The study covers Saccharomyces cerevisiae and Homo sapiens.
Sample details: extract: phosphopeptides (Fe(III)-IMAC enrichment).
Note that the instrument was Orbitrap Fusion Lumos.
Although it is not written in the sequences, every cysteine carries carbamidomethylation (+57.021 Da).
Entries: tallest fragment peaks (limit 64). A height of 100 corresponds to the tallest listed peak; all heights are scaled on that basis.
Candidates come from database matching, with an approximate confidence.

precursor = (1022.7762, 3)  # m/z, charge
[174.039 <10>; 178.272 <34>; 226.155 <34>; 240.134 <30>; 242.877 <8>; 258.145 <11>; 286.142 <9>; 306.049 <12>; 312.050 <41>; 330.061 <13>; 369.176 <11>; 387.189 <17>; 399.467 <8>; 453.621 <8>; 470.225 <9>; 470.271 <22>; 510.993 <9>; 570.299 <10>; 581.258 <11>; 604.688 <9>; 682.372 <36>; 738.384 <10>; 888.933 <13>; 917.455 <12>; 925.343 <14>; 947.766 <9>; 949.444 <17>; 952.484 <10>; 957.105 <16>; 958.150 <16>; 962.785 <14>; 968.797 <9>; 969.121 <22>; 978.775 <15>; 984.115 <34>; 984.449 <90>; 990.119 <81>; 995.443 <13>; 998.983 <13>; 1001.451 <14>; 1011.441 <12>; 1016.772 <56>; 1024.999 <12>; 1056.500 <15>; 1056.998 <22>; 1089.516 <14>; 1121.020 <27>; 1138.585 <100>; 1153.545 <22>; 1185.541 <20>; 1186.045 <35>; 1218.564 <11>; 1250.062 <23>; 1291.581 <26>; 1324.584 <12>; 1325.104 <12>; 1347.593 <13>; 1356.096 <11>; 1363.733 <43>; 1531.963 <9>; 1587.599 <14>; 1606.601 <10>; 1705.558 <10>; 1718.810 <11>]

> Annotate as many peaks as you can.
470.271 y4 | 1138.585 y10 | 1363.733 y12 | 682.372 y12^2 | 949.444 y16^2 | 998.983 y17^2 | 1056.500 y18^2 | 1121.020 y19^2 | 1185.541 y20^2 | 1250.062 y21^2 | 258.145 b2 | 387.189 b3 | 738.384 y13-NH3^2 | 917.455 y16-CH4SO^2 | 1153.545 y20-CH4SO^2 | 1291.581 y22-H3PO4^2 | 1356.096 y23-H3PO4^2 | 240.134 b2-H2O | 369.176 b3-H2O | 470.225 b4-H3PO4 | 990.119 prec-H3PO4^3 | 1001.451 prec-CH4SO^3 | 1016.772 prec-H2O^3 | 226.155 int(PK) | 1056.998 y18^2 isotope | 1186.045 y20^2 isotope

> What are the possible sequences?
EKET(ph)EEEDVEM(ox)EEPKPSENLQPTPR, firm

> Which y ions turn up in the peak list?
y4, y10, y12, y16, y17, y18, y19, y20 and y21.

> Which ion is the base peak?
Peak m/z 1138.585 -> y10: the last 10 residues (PSENLQPTPR), charge 1+.

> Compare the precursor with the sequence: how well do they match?
The expected m/z is 1022.7760, making the error +0.2 ppm.

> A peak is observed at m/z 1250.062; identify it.
m/z 1250.062 is identified as y21^2, representing the last 21 residues (EEEDVEMEEPKPSENLQPTPR), charge 2+.